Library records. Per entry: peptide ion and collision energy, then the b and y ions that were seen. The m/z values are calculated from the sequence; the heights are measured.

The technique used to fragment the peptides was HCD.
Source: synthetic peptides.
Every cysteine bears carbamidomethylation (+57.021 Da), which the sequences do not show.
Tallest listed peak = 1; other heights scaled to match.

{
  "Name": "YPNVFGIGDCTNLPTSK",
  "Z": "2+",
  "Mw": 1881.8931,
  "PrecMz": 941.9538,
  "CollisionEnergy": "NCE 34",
  "mz": [147.113, 234.145, 261.123, 335.193, 375.166, 432.245, 474.235, 545.329, 621.303, 659.372, 678.325, 705.340, 760.420, 791.409, 848.430, 860.422, 920.451, 963.457, 1035.478, 1092.499, 1205.583, 1262.604, 1338.578, 1409.673, 1451.662, 1508.741, 1622.784],
  "i": [0.05, 0.21, 0.27, 0.10, 0.42, 1.00, 0.26, 0.14, 0.05, 0.08, 0.05, 0.01, 0.05, 0.06, 0.01, 0.03, 0.12, 0.03, 0.06, 0.39, 0.09, 0.35, 0.03, 0.32, 0.02, 0.04, 0.05],
  "assignment": ["y1", "y2", "b2", "y3", "b3", "y4", "b4", "y5", "b5", "y6", "b6", "y13^2", "y7", "b7", "b8", "y16^2", "y8", "b9", "y9", "y10", "y11", "y12", "b12", "y13", "b13", "y14", "y15"]
}

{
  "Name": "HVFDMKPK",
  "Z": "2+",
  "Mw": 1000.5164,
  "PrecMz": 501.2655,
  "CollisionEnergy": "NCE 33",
  "mz": [147.113, 237.135, 244.166, 372.261, 384.203, 428.213, 499.230, 503.301, 618.328, 630.270, 758.365, 765.396, 864.465],
  "i": [0.18, 0.97, 1.00, 0.07, 0.07, 0.08, 0.30, 0.20, 0.06, 0.15, 0.11, 0.59, 0.21],
  "assignment": ["y1", "b2", "y2", "y3", "b3", "b7^2", "b4", "y4", "y5", "b5", "b6", "y6", "y7"]
}

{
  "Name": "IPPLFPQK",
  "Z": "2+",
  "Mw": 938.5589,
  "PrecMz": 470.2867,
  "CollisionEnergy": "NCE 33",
  "mz": [147.113, 211.144, 275.171, 308.197, 365.218, 372.224, 413.745, 421.281, 519.293, 632.377, 729.429, 826.482],
  "i": [0.12, 0.34, 0.08, 0.06, 0.34, 1.00, 0.78, 0.01, 0.33, 0.09, 0.95, 0.16],
  "assignment": ["y1", "b2", "y2", "b3", "y6^2", "y3", "y7^2", "b4", "y4", "y5", "y6", "y7"]
}

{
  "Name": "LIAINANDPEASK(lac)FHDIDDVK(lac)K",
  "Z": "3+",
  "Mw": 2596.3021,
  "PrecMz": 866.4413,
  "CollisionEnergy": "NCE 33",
  "mz": [147.113, 227.175, 281.166, 298.213, 347.229, 411.297, 446.297, 561.324, 596.377, 676.351, 694.856, 738.372, 773.891, 789.435, 838.412, 886.939, 904.462, 944.452, 1001.474, 1036.992, 1041.521, 1094.014, 1186.074, 1188.589, 1388.706, 1475.738, 1546.775, 1772.870],
  "i": [0.22, 1.00, 0.03, 0.93, 0.54, 0.04, 0.17, 0.21, 0.04, 0.09, 0.04, 0.07, 0.12, 0.14, 0.05, 0.85, 0.18, 0.14, 0.13, 0.12, 0.26, 0.14, 0.06, 0.22, 0.08, 0.18, 0.09, 0.17],
  "assignment": ["y1", "b2", "y4^2", "b3", "y2", "b4", "y3", "y4", "b6", "y5", "y10^2", "y11^2", "y12^2", "y6", "y13^2", "y14^2", "y7", "y15^2", "y16^2", "y17^2", "y8", "y18^2", "y20^2", "y9", "y10", "y11", "y12", "y14"]
}

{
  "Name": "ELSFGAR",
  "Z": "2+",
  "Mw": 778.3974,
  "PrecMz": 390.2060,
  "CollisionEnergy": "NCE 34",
  "mz": [175.119, 225.627, 243.134, 246.156, 269.143, 303.178, 450.246, 537.278, 650.362],
  "i": [0.44, 0.04, 0.04, 0.07, 0.01, 0.98, 0.56, 1.00, 0.05],
  "assignment": ["y1", "y4^2", "b2", "y2", "y5^2", "y3", "y4", "y5", "y6"]
}

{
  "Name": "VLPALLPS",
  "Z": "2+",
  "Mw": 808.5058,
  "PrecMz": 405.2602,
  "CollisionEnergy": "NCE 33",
  "mz": [203.103, 213.160, 310.213, 316.187, 381.250, 494.334],
  "i": [1.00, 0.13, 0.03, 0.03, 0.14, 0.09],
  "assignment": ["y2", "b2", "b3", "y3", "b4", "b5"]
}

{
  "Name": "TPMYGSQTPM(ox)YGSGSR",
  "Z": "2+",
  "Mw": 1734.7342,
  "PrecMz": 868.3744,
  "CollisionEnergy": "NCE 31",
  "mz": [175.119, 199.108, 262.151, 319.172, 330.148, 406.204, 463.226, 486.216, 493.212, 550.233, 626.289, 637.265, 703.804, 765.324, 769.324, 773.325, 817.851, 866.371, 870.377, 971.425, 1099.484, 1110.459, 1186.516, 1243.537, 1273.523, 1406.600, 1537.641],
  "i": [0.57, 0.88, 0.05, 0.29, 0.80, 0.06, 0.19, 0.02, 0.24, 0.12, 0.16, 0.18, 0.02, 0.16, 0.01, 0.04, 0.22, 0.06, 1.00, 0.43, 0.08, 0.01, 0.17, 0.67, 0.01, 0.48, 0.14],
  "assignment": ["y1", "b2", "y2", "y3", "b3", "y4", "y5", "y9^2", "b4", "b5", "y6", "b6", "y13^2", "b7", "y14^2", "y7", "y15^2", "b8", "y8", "y9", "y10", "b10", "y11", "y12", "b11", "y13", "y14"]
}

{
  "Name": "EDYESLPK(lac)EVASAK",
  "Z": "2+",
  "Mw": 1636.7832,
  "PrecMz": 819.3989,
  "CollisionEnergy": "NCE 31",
  "mz": [147.113, 218.150, 245.077, 305.182, 376.219, 402.727, 408.140, 451.253, 475.287, 537.183, 604.330, 624.215, 804.446, 834.352, 901.499, 1014.583, 1101.615, 1230.658, 1333.616],
  "i": [0.46, 0.13, 0.65, 0.25, 0.18, 0.07, 0.12, 0.31, 0.35, 0.11, 0.29, 0.12, 0.17, 0.05, 1.00, 0.27, 0.29, 0.02, 0.05],
  "assignment": ["y1", "y2", "b2", "y3", "y4", "y7^2", "b3", "y8^2", "y5", "b4", "y6", "b5", "y7", "b7", "y8", "y9", "y10", "y11", "b11"]
}

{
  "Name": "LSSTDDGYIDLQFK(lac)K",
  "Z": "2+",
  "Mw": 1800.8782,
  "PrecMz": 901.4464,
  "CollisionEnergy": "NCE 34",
  "mz": [147.113, 201.123, 288.155, 347.229, 494.297, 622.356, 735.440, 850.467, 963.551, 1126.614, 1183.636, 1298.663, 1413.690],
  "i": [0.81, 1.00, 0.11, 0.40, 0.50, 0.17, 0.41, 0.59, 0.35, 0.22, 0.38, 0.18, 0.15],
  "assignment": ["y1", "b2", "b3", "y2", "y3", "y4", "y5", "y6", "y7", "y8", "y9", "y10", "y11"]
}

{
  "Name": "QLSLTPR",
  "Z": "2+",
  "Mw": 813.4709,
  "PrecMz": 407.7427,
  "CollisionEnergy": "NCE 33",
  "mz": [175.119, 242.150, 243.655, 272.172, 287.171, 373.219, 486.303, 543.314, 573.336, 686.420],
  "i": [0.17, 0.04, 0.01, 0.29, 0.01, 0.38, 0.17, 0.01, 1.00, 0.11],
  "assignment": ["y1", "b2", "y4^2", "y2", "y5^2", "y3", "y4", "b5", "y5", "y6"]
}

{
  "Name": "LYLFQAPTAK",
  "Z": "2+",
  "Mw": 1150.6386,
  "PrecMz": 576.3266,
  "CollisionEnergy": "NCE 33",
  "mz": [147.113, 218.150, 277.155, 319.198, 381.711, 390.239, 416.250, 487.287, 615.346, 762.414, 875.499, 1038.562],
  "i": [0.18, 0.14, 0.98, 0.05, 0.03, 0.09, 1.00, 0.51, 0.38, 0.85, 0.84, 0.17],
  "assignment": ["y1", "y2", "b2", "y3", "y7^2", "b3", "y4", "y5", "y6", "y7", "y8", "y9"]
}

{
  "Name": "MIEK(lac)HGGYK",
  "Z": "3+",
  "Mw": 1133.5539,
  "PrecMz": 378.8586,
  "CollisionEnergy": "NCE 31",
  "mz": [147.113, 245.132, 281.143, 310.176, 367.198, 374.174, 381.201, 424.219, 445.722, 502.264, 561.278, 761.394, 825.392, 890.437],
  "i": [0.56, 0.12, 0.12, 0.10, 0.08, 0.02, 0.31, 0.58, 0.54, 1.00, 0.52, 0.36, 0.02, 0.20],
  "assignment": ["y1", "b2", "y5^2", "y2", "y3", "b3", "y6^2", "y4", "y7^2", "y8^2", "y5", "y6", "b7", "y7"]
}

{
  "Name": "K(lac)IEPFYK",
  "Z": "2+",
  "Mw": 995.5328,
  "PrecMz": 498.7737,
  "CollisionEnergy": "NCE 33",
  "mz": [147.113, 310.176, 314.207, 398.716, 443.250, 457.245, 540.303, 554.297, 683.340, 687.371, 796.424, 850.435],
  "i": [0.46, 0.63, 0.35, 0.01, 0.35, 0.24, 0.06, 1.00, 0.54, 0.06, 0.38, 0.04],
  "assignment": ["y1", "y2", "b2", "y6^2", "b3", "y3", "b4", "y4", "y5", "b5", "y6", "b6"]
}

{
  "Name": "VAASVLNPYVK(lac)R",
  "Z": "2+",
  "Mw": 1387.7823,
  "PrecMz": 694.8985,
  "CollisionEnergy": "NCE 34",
  "mz": [171.113, 242.150, 428.250, 481.277, 541.334, 734.420, 752.430, 1060.615],
  "i": [0.06, 0.24, 0.24, 0.43, 0.13, 1.00, 0.70, 0.16],
  "assignment": ["b2", "b3", "b5", "y7^2", "b6", "y5", "b8", "y8"]
}